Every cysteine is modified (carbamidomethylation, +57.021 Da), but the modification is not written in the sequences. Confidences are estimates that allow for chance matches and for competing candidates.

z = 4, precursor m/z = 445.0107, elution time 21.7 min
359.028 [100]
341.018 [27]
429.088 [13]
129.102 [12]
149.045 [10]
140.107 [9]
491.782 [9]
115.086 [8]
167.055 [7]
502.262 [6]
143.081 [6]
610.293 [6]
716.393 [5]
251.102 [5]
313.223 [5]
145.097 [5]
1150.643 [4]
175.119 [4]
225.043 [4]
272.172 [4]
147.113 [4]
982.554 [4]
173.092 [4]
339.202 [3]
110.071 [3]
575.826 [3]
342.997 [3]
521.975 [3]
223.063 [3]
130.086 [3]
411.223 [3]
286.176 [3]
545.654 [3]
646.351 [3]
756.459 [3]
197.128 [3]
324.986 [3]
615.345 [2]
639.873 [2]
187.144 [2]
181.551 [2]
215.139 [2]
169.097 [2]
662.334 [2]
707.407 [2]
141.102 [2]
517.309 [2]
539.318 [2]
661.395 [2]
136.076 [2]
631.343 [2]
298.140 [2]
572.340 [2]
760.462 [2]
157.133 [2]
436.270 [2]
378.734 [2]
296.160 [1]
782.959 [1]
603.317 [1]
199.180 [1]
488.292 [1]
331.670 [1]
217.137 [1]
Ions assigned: {"115.086": "a(2)", "129.102": "y(1)-H2O", "130.086": "y(1)-NH3", "143.081": "b(2)", "147.113": "y(1)", "378.734": "y(6)++", "488.292": "y(12)+++", "491.782": "y(8)++", "521.975": "y(13)+++", "545.654": "y(14)+++", "572.340": "y(5)", "575.826": "y(10)++", "639.873": "y(11)++", "707.407": "b(7)-NH3", "756.459": "y(6)", "982.554": "y(8)", "1150.643": "y(10)"}
Possible identities:
- AAATK(+56.03)KPAPEK(+56.03)KPAEK (confidence 0.75)
- AAATKK(+56.03)PAPEK(+56.03)KPAEK (confidence 0.05)
- AAATK(+56.03)KPAPEKK(+56.03)PAEK (confidence 0.05)

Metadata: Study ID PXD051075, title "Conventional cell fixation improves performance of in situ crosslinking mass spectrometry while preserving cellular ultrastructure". Species in the dataset: Escherichia coli and Homo sapiens. Recorded for this sample: strain: A549; material: cells; treatment: 4% formaldehyde fixation; dose: 1 mM labeling reagent; time: 30 min labeling; medium: Ham's F-12K with 10% FBS. Digestion of the proteins employed trypsin. MS2 spectra: HCD, acquired on Orbitrap Eclipse.